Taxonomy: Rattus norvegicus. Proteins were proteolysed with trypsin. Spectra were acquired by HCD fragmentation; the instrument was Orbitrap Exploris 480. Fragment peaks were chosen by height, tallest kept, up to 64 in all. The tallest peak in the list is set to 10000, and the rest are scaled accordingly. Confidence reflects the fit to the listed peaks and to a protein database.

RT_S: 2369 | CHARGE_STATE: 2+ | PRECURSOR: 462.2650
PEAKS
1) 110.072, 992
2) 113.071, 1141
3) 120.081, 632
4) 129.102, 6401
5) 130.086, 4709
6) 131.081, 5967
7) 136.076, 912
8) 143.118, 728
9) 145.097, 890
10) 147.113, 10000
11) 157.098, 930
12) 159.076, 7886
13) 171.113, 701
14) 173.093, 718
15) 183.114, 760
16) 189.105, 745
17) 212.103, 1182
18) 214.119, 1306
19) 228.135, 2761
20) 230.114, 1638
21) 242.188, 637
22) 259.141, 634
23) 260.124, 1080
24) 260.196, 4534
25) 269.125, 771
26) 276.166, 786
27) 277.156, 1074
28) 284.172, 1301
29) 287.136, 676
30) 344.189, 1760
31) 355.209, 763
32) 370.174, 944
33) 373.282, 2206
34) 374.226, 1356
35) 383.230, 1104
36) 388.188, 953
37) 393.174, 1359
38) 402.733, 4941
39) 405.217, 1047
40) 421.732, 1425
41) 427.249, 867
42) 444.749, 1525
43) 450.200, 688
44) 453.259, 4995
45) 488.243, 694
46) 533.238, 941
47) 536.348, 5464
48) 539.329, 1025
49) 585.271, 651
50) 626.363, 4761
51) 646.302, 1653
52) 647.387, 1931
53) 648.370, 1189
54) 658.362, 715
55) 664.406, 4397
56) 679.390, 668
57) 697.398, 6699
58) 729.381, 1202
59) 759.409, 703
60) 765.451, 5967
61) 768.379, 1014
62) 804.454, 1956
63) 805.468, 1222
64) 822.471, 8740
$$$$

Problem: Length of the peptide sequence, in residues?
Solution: Residues: 8.

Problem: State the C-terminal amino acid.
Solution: The residue is lysine (K).

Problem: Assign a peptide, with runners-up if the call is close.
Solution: TGTQYLLK
Confidence: confident

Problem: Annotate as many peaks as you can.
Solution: y1 147.113, y7 822.471, b2 159.076, y1-H2O 129.102, a2 131.081, y6 765.451, y4 536.348, p-H2O²⁺ 453.259, y7-H2O²⁺ 402.733, y1-NH3 130.086, y2 260.196, y5 664.406, y3 373.282, y7-H2O 804.454, TQ internal 230.114, TQY internal 393.174, y6-H2O²⁺ 374.226, TQ-H2O internal 212.103, y6²⁺ 383.230, b3 260.124, YL internal 277.156, b4 388.188, b4-H2O 370.174, b5-H2O 533.238, Imm-Y 136.076, GTQ-H2O internal 269.125, b7-H2O 759.409, GTQY internal 450.200, GTQ internal 287.136, y2-H2O 242.188

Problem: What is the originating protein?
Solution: Serpin B6 (Serpinb6a, A0ABK0LM84), residues 148 to 155 (other genes whose proteins hold it: 1).

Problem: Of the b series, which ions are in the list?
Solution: b2, b3 and b4.

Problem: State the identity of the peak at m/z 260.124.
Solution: The identity of the m/z 260.124 peak is b3: the first 3 residues (TGT), charge 1+.

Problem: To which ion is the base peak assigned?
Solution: m/z 147.113 is assigned as y1, that is, the last residue (K), charge 1+.